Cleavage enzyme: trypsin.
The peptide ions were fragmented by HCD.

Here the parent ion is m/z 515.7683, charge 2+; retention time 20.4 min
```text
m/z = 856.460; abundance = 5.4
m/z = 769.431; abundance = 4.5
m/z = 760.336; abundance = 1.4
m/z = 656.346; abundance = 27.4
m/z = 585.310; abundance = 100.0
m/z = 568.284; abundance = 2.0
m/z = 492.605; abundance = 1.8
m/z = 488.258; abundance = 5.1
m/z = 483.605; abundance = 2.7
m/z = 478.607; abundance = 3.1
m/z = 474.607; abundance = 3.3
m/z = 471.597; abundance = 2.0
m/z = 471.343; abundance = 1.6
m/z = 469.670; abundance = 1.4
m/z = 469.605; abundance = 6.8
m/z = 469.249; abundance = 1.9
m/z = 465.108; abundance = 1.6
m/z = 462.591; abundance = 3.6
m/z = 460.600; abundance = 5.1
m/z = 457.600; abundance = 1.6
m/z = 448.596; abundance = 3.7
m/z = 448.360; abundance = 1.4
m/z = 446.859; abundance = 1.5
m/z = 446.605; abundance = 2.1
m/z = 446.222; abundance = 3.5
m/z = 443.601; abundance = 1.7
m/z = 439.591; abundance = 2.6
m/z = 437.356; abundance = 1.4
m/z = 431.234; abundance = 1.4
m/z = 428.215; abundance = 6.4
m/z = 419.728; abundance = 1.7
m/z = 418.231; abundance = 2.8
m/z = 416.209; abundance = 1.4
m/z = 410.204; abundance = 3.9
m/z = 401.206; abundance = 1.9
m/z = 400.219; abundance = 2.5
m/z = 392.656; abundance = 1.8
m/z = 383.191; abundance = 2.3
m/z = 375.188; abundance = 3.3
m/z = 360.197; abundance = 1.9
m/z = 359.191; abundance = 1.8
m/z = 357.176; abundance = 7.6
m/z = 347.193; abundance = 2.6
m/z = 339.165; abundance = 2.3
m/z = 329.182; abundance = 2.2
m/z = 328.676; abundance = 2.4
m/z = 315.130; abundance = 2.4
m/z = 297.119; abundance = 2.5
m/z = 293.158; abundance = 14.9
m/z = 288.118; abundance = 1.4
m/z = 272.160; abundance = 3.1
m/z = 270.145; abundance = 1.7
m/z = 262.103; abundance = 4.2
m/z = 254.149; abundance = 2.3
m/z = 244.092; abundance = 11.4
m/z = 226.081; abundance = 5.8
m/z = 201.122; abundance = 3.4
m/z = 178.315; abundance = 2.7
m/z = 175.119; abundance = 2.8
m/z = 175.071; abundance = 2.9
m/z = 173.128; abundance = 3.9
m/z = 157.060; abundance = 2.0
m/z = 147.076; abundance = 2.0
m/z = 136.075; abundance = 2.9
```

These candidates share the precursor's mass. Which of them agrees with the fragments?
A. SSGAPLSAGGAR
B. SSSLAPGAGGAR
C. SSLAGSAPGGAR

B (SSSLAPGAGGAR).

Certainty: 99%
Annotation: a2 = 147.076, b2-H2O = 157.060, internal SL-CO = 173.128, b2 = 175.071, y1 = 175.119, internal SL = 201.122, b3-H2O = 244.092, internal SLA-H2O = 254.149, b3 = 262.103, internal SLA = 272.160, y7++ = 293.158, y8++ = 328.676, a4 = 347.193, b4-H2O = 357.176, internal SSLA = 359.191, y4 = 360.197, b4 = 375.188, a5 = 418.231, y10-H2O++ = 419.728, b5-H2O = 428.215, y5 = 431.234, b5 = 446.222, y6 = 488.258, y7-NH3 = 568.284, y7 = 585.310, y8 = 656.346, y9 = 769.431, y10 = 856.460